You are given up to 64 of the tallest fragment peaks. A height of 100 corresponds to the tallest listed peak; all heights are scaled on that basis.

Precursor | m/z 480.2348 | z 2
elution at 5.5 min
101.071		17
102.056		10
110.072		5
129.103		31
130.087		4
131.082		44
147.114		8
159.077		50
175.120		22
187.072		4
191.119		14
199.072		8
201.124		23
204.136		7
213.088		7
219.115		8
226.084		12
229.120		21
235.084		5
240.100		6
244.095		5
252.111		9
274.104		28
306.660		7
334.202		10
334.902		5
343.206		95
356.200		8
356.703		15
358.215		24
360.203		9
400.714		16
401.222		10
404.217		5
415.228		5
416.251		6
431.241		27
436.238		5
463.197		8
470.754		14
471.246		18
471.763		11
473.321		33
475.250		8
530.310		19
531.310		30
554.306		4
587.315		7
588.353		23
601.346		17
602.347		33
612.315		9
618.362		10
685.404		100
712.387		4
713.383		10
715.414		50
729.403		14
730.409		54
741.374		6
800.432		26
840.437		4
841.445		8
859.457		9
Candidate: AFEHAAEGK, 90%
Elemental formula: C42H62N12O14; Calculated mass: 958.4508 Da; Precursor mass error: +4.4 ppm; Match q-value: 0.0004; From protein: Alcohol dehydrogenase GroES-like domain protein (DEACI_1548, A0A8S0Y2J5); Position in protein: 328-336; Species: Acididesulfobacillus acetoxydans
Peak assignments: 102.06: imm(E), 110.07: imm(H), 129.10: y_1-H2O, 130.09: y_1-NH3, 147.11: y_1, 191.12: a_2, 204.14: y_2, 219.12: b_2, 306.66: y_6^2, 404.22: y_4, 475.25: y_5, 612.32: y_6
Probable second peptide in the scan: VEQAVAGQR, 2+, precursor 479.26. Ions: 175.12: y_1, 229.12: b_2, 360.20: y_3, 431.24: y_4, 530.31: y_5, 601.35: y_6, 729.40: y_7

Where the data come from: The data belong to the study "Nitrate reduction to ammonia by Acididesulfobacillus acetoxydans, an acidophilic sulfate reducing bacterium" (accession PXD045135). The sample was sourced from Acididesulfobacillus acetoxydans. Conditions of this sample: strain: DSM 29876; material: cells; medium: anoxic basal medium with glycerol and yeast extract; time: mid-exponential phase; treatment: nitrate as electron acceptor (20 mM nitrate). Proteins were digested with trypsin. Measured on Orbitrap Exploris 480 (HCD).